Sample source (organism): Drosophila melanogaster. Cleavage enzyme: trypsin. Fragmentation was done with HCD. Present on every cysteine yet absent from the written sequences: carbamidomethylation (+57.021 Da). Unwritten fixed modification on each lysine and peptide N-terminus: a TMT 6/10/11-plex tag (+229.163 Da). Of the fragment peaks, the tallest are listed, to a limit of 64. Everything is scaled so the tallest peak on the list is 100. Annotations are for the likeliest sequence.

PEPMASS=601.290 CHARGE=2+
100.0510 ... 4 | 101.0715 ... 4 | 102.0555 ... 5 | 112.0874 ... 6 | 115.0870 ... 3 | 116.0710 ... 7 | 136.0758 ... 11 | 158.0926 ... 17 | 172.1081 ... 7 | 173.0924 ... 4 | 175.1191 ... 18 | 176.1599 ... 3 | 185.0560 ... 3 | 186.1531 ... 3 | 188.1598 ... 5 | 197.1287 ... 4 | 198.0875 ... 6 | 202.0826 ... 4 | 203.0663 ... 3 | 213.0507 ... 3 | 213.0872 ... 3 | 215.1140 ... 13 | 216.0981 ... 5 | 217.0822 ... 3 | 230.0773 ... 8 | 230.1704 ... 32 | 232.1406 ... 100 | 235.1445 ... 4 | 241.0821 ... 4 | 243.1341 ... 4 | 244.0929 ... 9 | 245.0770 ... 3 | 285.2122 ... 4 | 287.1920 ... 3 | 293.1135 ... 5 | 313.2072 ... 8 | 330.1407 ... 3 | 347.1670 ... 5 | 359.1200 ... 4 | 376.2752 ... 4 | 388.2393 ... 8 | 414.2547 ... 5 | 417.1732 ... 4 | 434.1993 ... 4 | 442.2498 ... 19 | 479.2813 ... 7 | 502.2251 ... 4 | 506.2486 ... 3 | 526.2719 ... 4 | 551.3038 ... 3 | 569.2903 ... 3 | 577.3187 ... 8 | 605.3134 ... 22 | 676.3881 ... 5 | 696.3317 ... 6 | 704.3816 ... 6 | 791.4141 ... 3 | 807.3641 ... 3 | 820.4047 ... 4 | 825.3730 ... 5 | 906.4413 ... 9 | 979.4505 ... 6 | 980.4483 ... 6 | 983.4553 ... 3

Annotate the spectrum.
[(102.0555, "imm(E)"), (112.0874, "imm(R-NH3)"), (136.0758, "imm(Y)"), (158.0926, "y1-NH3"), (175.1191, "y1"), (215.1140, "y2-NH3"), (230.1704, "intact tag"), (232.1406, "y2"), (330.1407, "y3-NH3"), (347.1670, "y3"), (417.1732, "y4-NH3"), (434.1993, "y4"), (442.2498, "b2-CH4SO"), (506.2486, "b2"), (569.2903, "precursor-CH4SO^2"), (605.3134, "b3-CH4SO"), (696.3317, "y6"), (704.3816, "b4-CH4SO"), (791.4141, "b5-CH4SO"), (807.3641, "y7-H2O"), (825.3730, "y7"), (906.4413, "b6-CH4SO")]

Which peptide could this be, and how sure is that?
M(+15.99)EYVSDGR, confident, 99%

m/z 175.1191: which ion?
The signal at m/z 175.1191 is annotated y1: the last residue (R), charge 1+.